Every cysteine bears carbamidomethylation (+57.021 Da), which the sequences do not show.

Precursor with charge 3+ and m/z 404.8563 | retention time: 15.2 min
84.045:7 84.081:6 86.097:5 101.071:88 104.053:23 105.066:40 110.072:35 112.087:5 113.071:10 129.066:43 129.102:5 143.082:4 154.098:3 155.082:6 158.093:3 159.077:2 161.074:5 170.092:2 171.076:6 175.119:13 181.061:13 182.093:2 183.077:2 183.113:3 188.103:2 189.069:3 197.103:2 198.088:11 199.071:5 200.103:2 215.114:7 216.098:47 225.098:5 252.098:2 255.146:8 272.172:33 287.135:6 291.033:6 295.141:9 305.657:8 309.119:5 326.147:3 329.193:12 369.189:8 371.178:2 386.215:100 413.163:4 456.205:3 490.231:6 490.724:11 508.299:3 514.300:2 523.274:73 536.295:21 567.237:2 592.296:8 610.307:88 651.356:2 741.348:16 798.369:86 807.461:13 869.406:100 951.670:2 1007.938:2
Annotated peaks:
- y1, 175.119
- y2, 272.172
- y3, 329.193
- y4, 386.215
- y5, 523.274
- y6, 610.307
- y6++, 305.657
- y7, 741.348
- y7++, 371.178
- y8, 798.369
- y9, 869.406
- b2, 129.066
- b3, 216.098
- y1-NH3, 158.093
- y2-NH3, 255.146
- y4-NH3, 369.189
- y6-H2O, 592.296
- y10-H2O++, 490.231
- y10-NH3++, 490.724
- b3-H2O, 198.088
- b4-H2O, 326.147
- a2, 101.071
- a3, 188.103
- internal GP, 155.082
- internal AS, 159.077
- internal GM-CO, 161.074
- internal GM, 189.069
- internal SH-CO, 197.103
- internal QA, 200.103
- internal SH, 225.098
- internal ASQ, 287.135
- internal GMSH, 413.163
- imm(Q-NH3), 84.045
- imm(M), 104.053
- imm(H), 110.072
- imm(R-NH3), 112.087
Putative IDs: {"GASQAGMSHGGPR": "almost certain, 99%"}
Calculated monoisotopic mass: 1211.5466 Da
Share of listed intensity explained: 83%
Bonds covered: 11 of 12

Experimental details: Taxon: Schistosoma mansoni. Sample details: material: esophageal fragment; time: adult, 45 days after mouse infection. Digestion: trypsin.